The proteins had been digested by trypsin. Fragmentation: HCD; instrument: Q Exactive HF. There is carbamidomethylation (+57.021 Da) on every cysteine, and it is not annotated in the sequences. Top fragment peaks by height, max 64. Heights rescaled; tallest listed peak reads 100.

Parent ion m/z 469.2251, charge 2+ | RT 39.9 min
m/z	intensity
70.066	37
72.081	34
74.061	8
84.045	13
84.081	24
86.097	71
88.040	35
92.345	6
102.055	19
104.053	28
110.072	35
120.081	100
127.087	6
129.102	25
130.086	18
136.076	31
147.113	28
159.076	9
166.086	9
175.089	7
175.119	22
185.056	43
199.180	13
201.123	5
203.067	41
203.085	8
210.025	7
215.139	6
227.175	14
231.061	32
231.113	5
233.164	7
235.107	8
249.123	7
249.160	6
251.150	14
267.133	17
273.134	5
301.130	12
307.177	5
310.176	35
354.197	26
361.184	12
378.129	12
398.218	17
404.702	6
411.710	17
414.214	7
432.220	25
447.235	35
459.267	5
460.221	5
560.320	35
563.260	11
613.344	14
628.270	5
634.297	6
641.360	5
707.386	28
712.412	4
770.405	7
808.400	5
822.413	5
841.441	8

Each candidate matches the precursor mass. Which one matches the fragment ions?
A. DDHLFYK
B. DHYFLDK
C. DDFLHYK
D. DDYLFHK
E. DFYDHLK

Selected: C, DDFLHYK.

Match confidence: 99%
Annotated peaks: 84.081 imm. K-NH3, 86.097 imm. L/I, 88.040 a1, 110.072 imm. H, 120.081 imm. F, 129.102 y1-H2O, 130.086 y1-NH3, 136.076 imm. Y, 147.113 y1, 203.067 a2, 231.061 b2, 251.150 internal LH, 273.134 internal HY-CO, 301.130 internal HY, 310.176 y2, 354.197 y5++, 378.129 b3, 398.218 internal FLH, 411.710 y6++, 414.214 internal LHY, 447.235 y3, 460.221 parent-H2O++, 560.320 y4, 628.270 b5, 707.386 y5, 822.413 y6